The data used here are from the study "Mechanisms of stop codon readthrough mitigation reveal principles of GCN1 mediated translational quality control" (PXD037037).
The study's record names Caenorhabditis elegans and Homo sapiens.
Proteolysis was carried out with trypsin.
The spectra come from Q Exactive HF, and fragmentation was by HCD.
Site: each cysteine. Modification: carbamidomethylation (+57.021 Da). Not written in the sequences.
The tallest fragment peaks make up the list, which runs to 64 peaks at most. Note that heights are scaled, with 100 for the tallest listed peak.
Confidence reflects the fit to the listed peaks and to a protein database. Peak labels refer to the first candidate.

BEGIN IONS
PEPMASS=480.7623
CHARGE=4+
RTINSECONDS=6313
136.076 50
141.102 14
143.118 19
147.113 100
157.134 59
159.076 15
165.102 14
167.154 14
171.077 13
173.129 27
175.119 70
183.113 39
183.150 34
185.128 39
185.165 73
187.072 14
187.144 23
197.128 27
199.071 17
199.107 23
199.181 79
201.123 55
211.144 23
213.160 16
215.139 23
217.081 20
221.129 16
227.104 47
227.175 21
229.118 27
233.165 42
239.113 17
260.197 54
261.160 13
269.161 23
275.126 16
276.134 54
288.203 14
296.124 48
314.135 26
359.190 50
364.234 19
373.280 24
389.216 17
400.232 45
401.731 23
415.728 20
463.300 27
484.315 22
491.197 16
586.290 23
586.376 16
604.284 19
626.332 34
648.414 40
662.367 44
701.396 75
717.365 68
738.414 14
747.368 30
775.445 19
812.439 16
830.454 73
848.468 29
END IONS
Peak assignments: y1 147.113, y2 260.197, y3 373.280, y3++ 187.144, y5 648.414, b2 227.175, b3 364.234, b6 717.365, b6++ 359.190, b7 830.454, b7++ 415.728, y4-NH3 484.315, b7-H2O 812.439, a2 199.181, int PES-H2O 296.124, int PES 314.135, int FQI 389.216, int HHTD 491.197
Proposed sequence: LLHHTDIPESEFQIIK
ID confidence: 99%
Mods: none
Intensity explained: 34%
Source protein: Syntaxin-binding protein 1 (uncp-18, O44412)
Protein positions: 410-425
Neutral mass: 1919.020 Da
Residues the ladder does not order: H4-D6, P8-E11, F12-Q13